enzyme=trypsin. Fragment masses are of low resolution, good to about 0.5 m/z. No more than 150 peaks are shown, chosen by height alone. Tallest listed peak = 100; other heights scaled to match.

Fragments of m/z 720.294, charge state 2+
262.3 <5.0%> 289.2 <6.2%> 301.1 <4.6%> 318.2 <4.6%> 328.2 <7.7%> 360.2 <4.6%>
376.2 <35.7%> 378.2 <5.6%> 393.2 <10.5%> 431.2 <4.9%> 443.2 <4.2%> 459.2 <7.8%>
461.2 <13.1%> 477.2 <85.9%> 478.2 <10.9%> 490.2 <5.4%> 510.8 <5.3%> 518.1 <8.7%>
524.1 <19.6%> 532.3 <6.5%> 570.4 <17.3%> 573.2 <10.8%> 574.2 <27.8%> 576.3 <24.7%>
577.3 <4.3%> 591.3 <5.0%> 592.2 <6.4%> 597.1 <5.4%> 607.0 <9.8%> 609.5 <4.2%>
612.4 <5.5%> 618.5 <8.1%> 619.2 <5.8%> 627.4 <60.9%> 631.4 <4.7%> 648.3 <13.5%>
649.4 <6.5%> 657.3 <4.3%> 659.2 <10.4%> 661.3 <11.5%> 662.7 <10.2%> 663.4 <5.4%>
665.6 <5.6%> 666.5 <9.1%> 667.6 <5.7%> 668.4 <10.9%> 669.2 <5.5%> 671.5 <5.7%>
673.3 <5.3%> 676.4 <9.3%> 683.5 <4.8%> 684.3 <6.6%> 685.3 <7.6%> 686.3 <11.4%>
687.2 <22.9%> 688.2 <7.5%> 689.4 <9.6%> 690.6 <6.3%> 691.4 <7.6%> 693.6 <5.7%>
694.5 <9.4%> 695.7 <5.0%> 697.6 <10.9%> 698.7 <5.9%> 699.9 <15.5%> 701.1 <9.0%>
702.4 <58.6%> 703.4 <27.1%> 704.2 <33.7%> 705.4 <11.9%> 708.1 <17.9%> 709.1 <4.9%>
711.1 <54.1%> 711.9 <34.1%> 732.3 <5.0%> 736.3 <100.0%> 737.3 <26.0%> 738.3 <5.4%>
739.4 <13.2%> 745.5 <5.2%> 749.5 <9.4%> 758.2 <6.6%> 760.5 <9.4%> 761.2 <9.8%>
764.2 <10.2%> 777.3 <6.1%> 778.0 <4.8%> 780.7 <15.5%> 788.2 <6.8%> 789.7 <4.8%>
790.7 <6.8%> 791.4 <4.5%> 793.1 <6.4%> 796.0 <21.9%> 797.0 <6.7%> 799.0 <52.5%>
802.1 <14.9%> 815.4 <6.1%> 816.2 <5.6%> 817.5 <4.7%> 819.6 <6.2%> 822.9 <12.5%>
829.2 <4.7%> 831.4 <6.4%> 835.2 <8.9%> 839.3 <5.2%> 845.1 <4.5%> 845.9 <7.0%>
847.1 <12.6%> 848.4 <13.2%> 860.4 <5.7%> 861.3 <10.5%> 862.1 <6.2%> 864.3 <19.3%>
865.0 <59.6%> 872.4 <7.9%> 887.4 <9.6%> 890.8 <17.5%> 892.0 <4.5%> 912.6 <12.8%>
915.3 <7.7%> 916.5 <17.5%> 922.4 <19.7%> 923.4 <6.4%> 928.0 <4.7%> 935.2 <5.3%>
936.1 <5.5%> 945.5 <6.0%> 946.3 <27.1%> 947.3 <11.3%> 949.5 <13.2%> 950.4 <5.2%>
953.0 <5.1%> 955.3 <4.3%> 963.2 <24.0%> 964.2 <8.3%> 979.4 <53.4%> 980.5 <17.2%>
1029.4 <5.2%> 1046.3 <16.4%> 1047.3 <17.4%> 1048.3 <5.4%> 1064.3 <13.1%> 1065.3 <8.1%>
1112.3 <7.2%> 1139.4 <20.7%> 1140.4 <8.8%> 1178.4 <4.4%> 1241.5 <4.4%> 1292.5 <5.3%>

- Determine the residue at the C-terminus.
  R (arginine).

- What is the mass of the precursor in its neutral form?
  1438.573 Da, where the mass equals 2 times (m/z − 1.00728).

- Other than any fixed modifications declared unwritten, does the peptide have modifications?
  Yes, the peptide carries carbamidomethylation on C4 and carbamidomethylation on C7.

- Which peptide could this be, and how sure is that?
  DANC(cam)GWC(cam)VTSNR
Match confidence: secure

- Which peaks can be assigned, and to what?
  736.3 [y6], 477.2 [y4], 627.4 [y10²⁺], 711.1 [p-H2O²⁺], 979.4 [y8], 376.2 [y3], 704.2 [b6], 946.3 [b8-NH3], 737.3 [y6+i], 576.3 [y5], 687.2 [b6-NH3], 1139.4 [y9], 922.4 [y7], 864.3 [b7], 570.4 [y9²⁺], 980.5 [y8+i], 1046.3 [b9-H2O], 461.2 [b4], 1064.3 [b9], 705.4 [b6+i], 686.3 [b6-H2O], 947.3 [b8-NH3+i], 478.2 [y4+i], 1140.4 [y9+i], 518.1 [b5], 1065.3 [b9+i], 459.2 [y4-H2O], 688.2 [b6-NH3+i], 923.4 [y7+i], 289.2 [y2], 301.1 [b3], 577.3 [y5+i]